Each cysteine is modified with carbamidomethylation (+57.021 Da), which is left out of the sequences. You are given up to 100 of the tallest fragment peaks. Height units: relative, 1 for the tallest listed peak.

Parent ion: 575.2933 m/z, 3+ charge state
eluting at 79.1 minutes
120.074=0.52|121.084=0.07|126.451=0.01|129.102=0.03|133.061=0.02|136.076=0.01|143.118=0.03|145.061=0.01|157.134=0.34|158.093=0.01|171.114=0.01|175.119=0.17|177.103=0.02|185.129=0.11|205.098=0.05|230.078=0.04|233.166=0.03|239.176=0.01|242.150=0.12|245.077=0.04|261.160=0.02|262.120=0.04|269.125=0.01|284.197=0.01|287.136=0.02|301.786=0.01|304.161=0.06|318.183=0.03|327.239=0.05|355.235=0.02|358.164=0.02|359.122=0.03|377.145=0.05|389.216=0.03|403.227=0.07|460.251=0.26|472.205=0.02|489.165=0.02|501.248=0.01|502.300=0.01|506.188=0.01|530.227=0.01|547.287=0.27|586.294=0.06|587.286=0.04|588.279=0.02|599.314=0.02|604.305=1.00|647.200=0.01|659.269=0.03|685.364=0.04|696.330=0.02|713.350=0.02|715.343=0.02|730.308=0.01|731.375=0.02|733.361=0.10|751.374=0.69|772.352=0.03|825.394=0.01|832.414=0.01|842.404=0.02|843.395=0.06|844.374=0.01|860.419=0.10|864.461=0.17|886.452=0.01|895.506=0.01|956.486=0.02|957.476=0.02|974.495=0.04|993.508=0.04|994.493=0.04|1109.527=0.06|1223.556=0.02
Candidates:
* AIGLFNDELFGSGVER [99%]
Modifications: none
Molecular formula: C77H118N20O25
Monoisotopic mass: 1722.8577 Da
Error: +0.2 ppm
Share of listed intensity explained: 78%
Bond coverage: 13 of 15
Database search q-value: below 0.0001
Protein: Glutamine amidotransferase domain-containing protein (SMACR_01038, A0A8S8ZRX7)
Precursor neutral mass: 1722.858 Da
Peaks accounted for:
  143.12 internal IG-CO
  145.06 internal GS
  157.13 a2
  158.09 y1-NH3
  171.11 internal IG
  175.12 y1
  177.10 internal FG-CO
  185.13 b2
  205.10 internal FG
  230.08 internal ND
  233.17 internal LF-CO
  242.15 b3
  245.08 internal DE
  261.16 internal LF
  262.12 internal FN
  284.20 internal IGL
  287.14 y2-NH3
  304.16 y2
  318.18 internal GLF
  327.24 a4
  355.24 b4
  358.16 internal DEL
  359.12 internal NDE
  377.15 internal FND
  403.23 y3
  460.25 y4
  472.21 internal NDEL
  502.30 b5
  506.19 internal FNDE
  547.29 y5
  586.29 y6-H2O
  587.29 y6-NH3
  599.31 b6-NH3
  604.31 y6
  731.38 b7
  733.36 y7-H2O
  751.37 y7
  842.40 b8-H2O
  843.40 b8-NH3
  860.42 b8
  864.46 y8
  956.49 b9-NH3
  993.51 y9

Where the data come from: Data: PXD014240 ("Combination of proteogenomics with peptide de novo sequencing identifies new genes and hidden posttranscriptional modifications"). The analysed material came from Sordaria macrospora. The sample: strain: R19027 (wild type); genotype: wild type; genome: PRJNA391581; material: mycelium; time: 7 days; medium: BMM liquid medium; method: trypsin digestion, pH 8. Protein digestion was performed with trypsin.